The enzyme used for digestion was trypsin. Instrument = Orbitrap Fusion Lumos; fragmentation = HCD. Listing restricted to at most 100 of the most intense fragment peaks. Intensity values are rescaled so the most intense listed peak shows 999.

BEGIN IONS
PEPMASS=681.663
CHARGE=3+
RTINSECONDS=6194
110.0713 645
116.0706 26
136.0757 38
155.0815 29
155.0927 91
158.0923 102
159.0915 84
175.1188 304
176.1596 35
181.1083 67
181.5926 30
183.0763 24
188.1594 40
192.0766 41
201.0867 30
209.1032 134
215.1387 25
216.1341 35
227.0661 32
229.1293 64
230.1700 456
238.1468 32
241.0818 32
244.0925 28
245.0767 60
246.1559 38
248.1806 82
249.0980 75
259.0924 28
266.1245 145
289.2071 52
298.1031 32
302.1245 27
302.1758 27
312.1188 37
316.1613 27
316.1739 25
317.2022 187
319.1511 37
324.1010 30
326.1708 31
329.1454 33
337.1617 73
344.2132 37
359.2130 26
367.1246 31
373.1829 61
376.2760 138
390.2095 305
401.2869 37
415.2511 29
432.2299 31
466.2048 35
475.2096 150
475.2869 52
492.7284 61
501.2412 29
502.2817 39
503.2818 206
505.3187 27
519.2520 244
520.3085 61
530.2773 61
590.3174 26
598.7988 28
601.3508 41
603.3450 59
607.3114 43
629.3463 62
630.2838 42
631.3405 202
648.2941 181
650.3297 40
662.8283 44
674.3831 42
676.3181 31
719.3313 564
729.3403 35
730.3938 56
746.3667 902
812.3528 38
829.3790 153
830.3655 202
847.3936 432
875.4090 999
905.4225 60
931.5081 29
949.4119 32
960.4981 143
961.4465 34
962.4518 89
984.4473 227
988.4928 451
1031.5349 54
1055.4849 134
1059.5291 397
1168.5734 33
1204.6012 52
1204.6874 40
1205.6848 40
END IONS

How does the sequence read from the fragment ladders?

The 3+ precursor ion, m/z 681.663, has neutral mass 2041.967 Da.

y series, C-terminal end first, starting from the mass of water plus a proton (19.018):
y1 175.1188: +156.1010 = R
y2 246.1559: +71.0371 = A
y4 390.2095: +144.0536 = a gap that may be G + S (this step gives no order)
y5 519.2520: +129.0425 = E
y6 648.2941: +129.0421 = E
y7 719.3313: +71.0372 = A
y8 847.3936: +128.0623 = Q
y9 984.4473: +137.0537 = H
y10 1055.4849: +71.0376 = A
y11 1168.5734: +113.0885 = L/I
From the end of the y ladder to the whole peptide (MH+): 874.40 = unidentified residues

For the b series, read from the N-terminus and start from a proton (1.007):
b1 317.2022: +316.1949 = S with the terminal +229.16
b2 503.2818: +186.0796 = W
b3 631.3405: +128.0587 = Q
b4 746.3667: +115.0262 = D
b5 875.4090: +129.0423 = E
b6 988.4928: +113.0838 = L/I
b7 1059.5291: +71.0363 = A

Putting the steps together: (tmt)-SWQDELAHQAEE{144.0536}AR. This is not a full sequence. Mass does not tell L from I, so L stands for either.

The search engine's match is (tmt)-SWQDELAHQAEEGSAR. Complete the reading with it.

- GS: calculated 144.053, observed 144.0536
Total: 2041.966 Da calculated, 2041.967 Da from the precursor.

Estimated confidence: 99%
Peak assignments:
- y1, 175.1188
- y2, 246.1559
- y4, 390.2095
- y5, 519.2520
- y6, 648.2941
- y7, 719.3313
- y8, 847.3936
- y9, 984.4473
- y9^2+, 492.7284
- y10, 1055.4849
- y11, 1168.5734
- b1, 317.2022
- b2, 503.2818
- b3, 631.3405
- b4, 746.3667
- b5, 875.4090
- b6, 988.4928
- b7, 1059.5291
- b8^2+, 598.7988
- b9^2+, 662.8283
- y1-NH3, 158.0923
- y2-NH3, 229.1293
- y3-NH3, 316.1613
- y4-NH3, 373.1829
- y5-H2O, 501.2412
- y6-H2O, 630.2838
- y8-H2O, 829.3790
- y8-NH3, 830.3655
- b4-NH3, 729.3403
- a1, 289.2071
- a2, 475.2869
- a3, 603.3450
- a6, 960.4981
- a7, 1031.5349
- int. AH-CO, 181.1083
- int. AE-H2O, 183.0763
- int. AE, 201.0867
- int. AH, 209.1032
- int. DE-H2O, 227.0661
- int. EE-H2O, 241.0818
- int. QD, 244.0925
- int. DE, 245.0767
- int. EE, 259.0924
- int. HQ, 266.1245
- int. QAE, 329.1454
- int. AHQ, 337.1617
- int. HQAE, 466.2048
- immonium H, 110.0713
- immonium W, 159.0915
- intact tag, 230.1700